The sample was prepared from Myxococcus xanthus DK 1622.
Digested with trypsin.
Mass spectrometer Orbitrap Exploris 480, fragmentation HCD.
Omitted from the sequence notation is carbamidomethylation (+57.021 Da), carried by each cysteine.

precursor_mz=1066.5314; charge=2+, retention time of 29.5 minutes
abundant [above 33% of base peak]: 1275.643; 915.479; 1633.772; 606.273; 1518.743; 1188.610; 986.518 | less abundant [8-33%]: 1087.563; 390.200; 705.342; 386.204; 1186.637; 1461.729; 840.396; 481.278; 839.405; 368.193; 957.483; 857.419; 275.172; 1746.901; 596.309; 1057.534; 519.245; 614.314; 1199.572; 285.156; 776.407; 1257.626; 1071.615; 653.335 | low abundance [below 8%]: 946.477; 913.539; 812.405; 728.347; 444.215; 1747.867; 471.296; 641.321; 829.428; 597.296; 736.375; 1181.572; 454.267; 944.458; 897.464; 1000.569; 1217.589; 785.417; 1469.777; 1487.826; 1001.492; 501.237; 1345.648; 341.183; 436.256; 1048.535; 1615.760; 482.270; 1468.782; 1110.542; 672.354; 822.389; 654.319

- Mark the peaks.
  {"y3": 275.172, "b3": 285.156, "b4-H2O": 368.193, "b4": 386.204, "y4": 390.200, "b5-H2O": 481.278, "y5-H2O": 501.237, "y5": 519.245, "b6-H2O": 596.309, "y6": 606.273, "b6": 614.314, "y7": 705.342, "b8-H2O": 839.405, "b8-NH3": 840.396, "b8": 857.419, "y9-H2O": 897.464, "y9": 915.479, "b9": 944.458, "y10": 986.518, "prec-H2O²⁺": 1057.534, "y11": 1087.563, "y12": 1188.610, "b12-H2O": 1199.572, "b12": 1217.589, "y13-H2O": 1257.626, "y13": 1275.643, "y14": 1461.729, "y15": 1518.743, "y16-H2O": 1615.760, "y16": 1633.772}

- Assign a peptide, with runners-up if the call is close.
  GLNTLDGWSTTAPIVSEN[+0.9840]GAK (99%)

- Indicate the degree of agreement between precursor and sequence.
  Against the calculated m/z of 1066.5289, the error is +2.3 ppm.

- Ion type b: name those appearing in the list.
  b3, b4, b6, b8, b9 and b12.

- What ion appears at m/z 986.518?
  m/z 986.518 is labelled y10, which refers to the last 10 residues (APIVSENGAK), charge 1+.

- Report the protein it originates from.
  Lipoprotein (MXAN_7039, Q1CWS1), residues 327 to 347.